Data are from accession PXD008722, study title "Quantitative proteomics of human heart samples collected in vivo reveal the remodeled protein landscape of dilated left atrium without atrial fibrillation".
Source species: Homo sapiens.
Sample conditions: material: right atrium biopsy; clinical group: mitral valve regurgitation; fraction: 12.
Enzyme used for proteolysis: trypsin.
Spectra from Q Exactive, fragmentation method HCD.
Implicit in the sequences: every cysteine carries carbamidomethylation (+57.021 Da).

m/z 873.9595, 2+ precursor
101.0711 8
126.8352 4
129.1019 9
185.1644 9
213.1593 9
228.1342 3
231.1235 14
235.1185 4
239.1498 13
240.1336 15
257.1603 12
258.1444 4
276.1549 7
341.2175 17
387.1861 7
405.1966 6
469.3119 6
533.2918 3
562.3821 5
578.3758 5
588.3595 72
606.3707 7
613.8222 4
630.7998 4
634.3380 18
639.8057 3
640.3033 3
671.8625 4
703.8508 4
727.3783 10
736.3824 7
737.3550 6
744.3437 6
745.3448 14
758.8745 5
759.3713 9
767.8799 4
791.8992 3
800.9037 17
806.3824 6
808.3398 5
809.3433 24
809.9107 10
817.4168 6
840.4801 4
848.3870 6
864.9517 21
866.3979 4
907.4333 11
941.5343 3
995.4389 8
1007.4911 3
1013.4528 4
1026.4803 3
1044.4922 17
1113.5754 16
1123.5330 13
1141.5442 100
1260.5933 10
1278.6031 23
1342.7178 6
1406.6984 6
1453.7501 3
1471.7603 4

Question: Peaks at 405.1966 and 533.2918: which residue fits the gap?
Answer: The gap equals 128.0952 and corresponds to lysine (K), which has a residue mass of 128.0950.

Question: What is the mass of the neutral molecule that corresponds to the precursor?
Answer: Neutral mass: 1745.904 Da; formula: (m/z − 1.00728) × 2.

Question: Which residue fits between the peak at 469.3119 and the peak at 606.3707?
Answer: The distance between the peaks is 137.0588, which fits the residue mass of histidine (H), 137.0589.

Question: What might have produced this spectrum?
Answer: IVQKHPHTGDTKEEK (confidence 99%)

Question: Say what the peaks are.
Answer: 101.0711 is Q immonium, 129.1019 is y1-H2O, 185.1644 is a2, 213.1593 is b2, 228.1342 is internal VQ, 235.1185 is internal HP, 257.1603 is internal QK, 258.1444 is y2-H2O, 276.1549 is y2, 341.2175 is b3, 387.1861 is y3-H2O, 405.1966 is y3, 469.3119 is b4, 533.2918 is y4, 578.3758 is a5, 588.3595 is b5-H2O, 606.3707 is b5, 630.7998 is y11-H2O++, 634.3380 is y5, 639.8057 is y11++, 640.3033 is y11++ M+1, 671.8625 is b12++, 703.8508 is y12++, 727.3783 is b13-H2O++, 736.3824 is b13++, 758.8745 is y13-H2O++, 759.3713 is y13-NH3++, 767.8799 is y13++, 791.8992 is b14-H2O++, 800.9037 is b14++, 806.3824 is y7, 817.4168 is y14++, 840.4801 is b7, 864.9517 is p-H2O++, 907.4333 is y8, 941.5343 is b8, 1026.4803 is y9-H2O, 1044.4922 is y9, 1113.5754 is b10, 1123.5330 is y10-H2O, 1141.5442 is y10, 1260.5933 is y11-H2O, 1278.6031 is y11, 1342.7178 is b12, 1406.6984 is y12, 1453.7501 is b13-H2O, 1471.7603 is b13

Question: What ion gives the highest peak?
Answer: Ion: y10. m/z: 1141.5442. Corresponds to the last 10 residues (PHTGDTKEEK), charge 1+.

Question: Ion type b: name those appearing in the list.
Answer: b2, b3, b4, b5, b7, b8, b10, b12, b13 and b14.

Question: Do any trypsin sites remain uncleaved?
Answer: Yes, 2; the enzyme did not cut after K4 and K12.

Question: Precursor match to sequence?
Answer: The deviation from the calculated m/z of 873.9603 is -0.9 ppm.